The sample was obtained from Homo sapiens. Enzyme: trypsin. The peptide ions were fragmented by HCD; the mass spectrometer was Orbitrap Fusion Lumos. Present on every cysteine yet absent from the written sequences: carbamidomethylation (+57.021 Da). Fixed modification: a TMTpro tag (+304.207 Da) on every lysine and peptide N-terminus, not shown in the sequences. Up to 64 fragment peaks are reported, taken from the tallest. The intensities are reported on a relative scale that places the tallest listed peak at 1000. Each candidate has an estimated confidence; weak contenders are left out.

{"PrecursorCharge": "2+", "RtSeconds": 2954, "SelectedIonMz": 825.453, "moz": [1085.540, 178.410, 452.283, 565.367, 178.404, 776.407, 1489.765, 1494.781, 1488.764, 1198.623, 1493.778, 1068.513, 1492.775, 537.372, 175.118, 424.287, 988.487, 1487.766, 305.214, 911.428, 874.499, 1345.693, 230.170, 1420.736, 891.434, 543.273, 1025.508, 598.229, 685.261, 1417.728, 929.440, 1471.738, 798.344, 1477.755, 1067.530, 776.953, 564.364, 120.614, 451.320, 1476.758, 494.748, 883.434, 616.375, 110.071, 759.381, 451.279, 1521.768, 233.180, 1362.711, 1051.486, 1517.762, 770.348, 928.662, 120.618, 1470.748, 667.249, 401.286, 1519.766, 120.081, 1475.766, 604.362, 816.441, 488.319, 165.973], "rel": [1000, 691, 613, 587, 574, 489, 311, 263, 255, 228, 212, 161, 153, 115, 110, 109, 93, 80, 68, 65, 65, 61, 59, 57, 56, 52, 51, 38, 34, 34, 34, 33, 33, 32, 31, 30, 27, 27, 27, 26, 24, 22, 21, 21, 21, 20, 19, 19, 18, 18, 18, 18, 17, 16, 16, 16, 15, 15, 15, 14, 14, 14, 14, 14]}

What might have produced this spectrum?
1. FIPPDCQSLLR (prob. 0.99)

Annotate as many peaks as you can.
F immonium = 120.081, y1 = 175.118, intact tag = 305.214, y3 = 401.286, a1 = 424.287, b1 = 452.283, y4 = 488.319, y8++ = 494.748, a2 = 537.372, y9++ = 543.273, b2 = 565.367, int PPDCQ = 598.229, y5 = 616.375, int PPDCQS = 685.261, y6-NH3 = 759.381, y6 = 776.407, precursor-H2O++ = 816.441, b5 = 874.499, y7 = 891.434, y8 = 988.487, y9-H2O = 1067.530, y9-NH3 = 1068.513, y9 = 1085.540, y10 = 1198.623, b9 = 1362.711

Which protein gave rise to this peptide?
Serine/threonine-protein kinase BRSK1 (BRSK1, Q8TDC3), residues 253 to 263 (shared; other genes: 1).

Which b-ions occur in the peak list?
b1, b2, b5 and b9.

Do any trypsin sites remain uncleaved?
None present.

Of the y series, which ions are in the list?
y1, y3, y4, y5, y6, y7, y8, y9 and y10.